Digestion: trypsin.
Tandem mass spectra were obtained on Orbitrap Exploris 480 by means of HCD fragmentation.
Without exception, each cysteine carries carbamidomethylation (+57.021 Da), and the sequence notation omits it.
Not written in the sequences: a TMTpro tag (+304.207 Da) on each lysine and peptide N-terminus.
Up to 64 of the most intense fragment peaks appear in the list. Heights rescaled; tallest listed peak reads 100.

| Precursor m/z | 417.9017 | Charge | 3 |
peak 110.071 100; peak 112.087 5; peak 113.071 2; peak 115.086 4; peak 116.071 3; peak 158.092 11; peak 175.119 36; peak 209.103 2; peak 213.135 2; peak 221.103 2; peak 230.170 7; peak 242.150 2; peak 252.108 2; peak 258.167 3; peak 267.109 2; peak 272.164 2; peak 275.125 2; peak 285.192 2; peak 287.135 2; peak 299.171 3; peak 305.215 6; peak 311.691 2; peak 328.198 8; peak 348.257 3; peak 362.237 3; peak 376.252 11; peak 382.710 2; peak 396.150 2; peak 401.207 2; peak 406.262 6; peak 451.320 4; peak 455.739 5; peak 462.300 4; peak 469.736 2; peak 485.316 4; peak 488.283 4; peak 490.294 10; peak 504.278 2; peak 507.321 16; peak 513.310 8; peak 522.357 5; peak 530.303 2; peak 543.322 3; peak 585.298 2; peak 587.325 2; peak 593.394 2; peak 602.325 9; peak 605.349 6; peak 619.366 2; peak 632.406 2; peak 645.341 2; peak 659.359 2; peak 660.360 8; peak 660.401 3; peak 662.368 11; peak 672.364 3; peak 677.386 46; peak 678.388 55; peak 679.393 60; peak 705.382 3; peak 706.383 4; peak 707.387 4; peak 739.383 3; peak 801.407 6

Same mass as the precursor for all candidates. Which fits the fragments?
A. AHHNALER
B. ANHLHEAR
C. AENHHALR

(A)
Per candidate, the matched b and y ions number 7 for A, 3 for B and 2 for C.

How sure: firm
Interpreted peaks: {"Imm-H": 110.071, "Imm-R-NH3": 112.087, "y1-NH3": 158.092, "y1": 175.119, "y2-NH3": 287.135, "int NAL": 299.171, "cleaved tag": 305.215, "a1": 348.257, "b1": 376.252, "b4++": 382.710, "a2": 485.316, "y4": 488.283, "b2": 513.310, "y5-NH3": 585.298, "y5": 602.325, "y6": 739.383}